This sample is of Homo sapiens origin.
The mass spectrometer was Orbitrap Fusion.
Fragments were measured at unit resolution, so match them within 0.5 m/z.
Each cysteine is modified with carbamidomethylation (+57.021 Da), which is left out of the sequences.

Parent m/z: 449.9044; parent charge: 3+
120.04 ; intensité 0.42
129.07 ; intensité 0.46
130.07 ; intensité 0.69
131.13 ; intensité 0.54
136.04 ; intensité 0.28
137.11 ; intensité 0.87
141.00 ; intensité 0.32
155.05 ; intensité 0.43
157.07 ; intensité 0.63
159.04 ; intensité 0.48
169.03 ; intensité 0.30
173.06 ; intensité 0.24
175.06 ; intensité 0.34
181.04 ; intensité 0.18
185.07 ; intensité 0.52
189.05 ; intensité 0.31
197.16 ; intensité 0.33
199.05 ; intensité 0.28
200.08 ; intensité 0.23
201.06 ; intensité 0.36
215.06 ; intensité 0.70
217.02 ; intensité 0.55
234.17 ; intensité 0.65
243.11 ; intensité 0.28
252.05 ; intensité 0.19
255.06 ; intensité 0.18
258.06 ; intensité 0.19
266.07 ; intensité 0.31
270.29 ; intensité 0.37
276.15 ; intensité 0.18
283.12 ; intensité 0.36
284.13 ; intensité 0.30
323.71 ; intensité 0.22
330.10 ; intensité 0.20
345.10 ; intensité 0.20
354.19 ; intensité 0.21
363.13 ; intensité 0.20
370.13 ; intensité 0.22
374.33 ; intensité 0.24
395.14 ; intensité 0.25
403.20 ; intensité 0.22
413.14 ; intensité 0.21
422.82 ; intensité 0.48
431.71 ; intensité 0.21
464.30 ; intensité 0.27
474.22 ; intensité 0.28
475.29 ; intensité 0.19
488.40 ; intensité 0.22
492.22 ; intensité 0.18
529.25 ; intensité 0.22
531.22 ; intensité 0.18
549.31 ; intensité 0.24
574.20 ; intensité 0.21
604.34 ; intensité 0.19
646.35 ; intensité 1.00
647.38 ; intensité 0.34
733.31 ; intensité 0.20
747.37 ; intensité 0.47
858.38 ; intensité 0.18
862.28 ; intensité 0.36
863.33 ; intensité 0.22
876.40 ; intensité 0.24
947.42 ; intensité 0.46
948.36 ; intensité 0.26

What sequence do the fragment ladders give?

The precursor appears at m/z 449.9044 with charge 3+; its neutral mass is 1346.691 Da.

From a start of water plus a proton (19.018), the y ions read from the C-terminal end:
y? 155.05: +136.03 = an unassigned stretch
y? 284.13: +129.08 = E
y? 413.14: +129.01 = E
y? 549.31: +136.17 = an unassigned stretch
y? 646.35: +97.04 = P
y? 747.37: +101.02 = T
y? 876.40: +129.03 = E
y? 947.42: +71.02 = A
What is left from the last y ion to MH+: 400.28 = an unassigned stretch

These steps get as far as [400.28]AETP[136.17]EE[136.03], leaving the gaps open.

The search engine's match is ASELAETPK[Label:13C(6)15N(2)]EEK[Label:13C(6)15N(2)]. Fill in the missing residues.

The gap of 400.28 is ASEL, calculated 400.196.
The gap of 136.17 is K[Label:13C(6)15N(2)], calculated 136.109.
The gap of 136.03 is K[Label:13C(6)15N(2)], calculated 136.109.
Peptide mass: 1346.690 Da (calculated).

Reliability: 99%
Peak identities: 137.11: y1-H2O, 141.00: b2-H2O, 155.05: y1, 159.04: b2, 284.13: y2, 323.71: y5^2, 374.33: y6^2, 395.14: y3-H2O, 413.14: y3, 474.22: y8^2, 531.22: y4-H2O or y9^2, 549.31: y4, 646.35: y5, 647.38: y5 iso1, 747.37: y6, 858.38: y7-H2O, 876.40: y7, 947.42: y8, 948.36: y8 iso1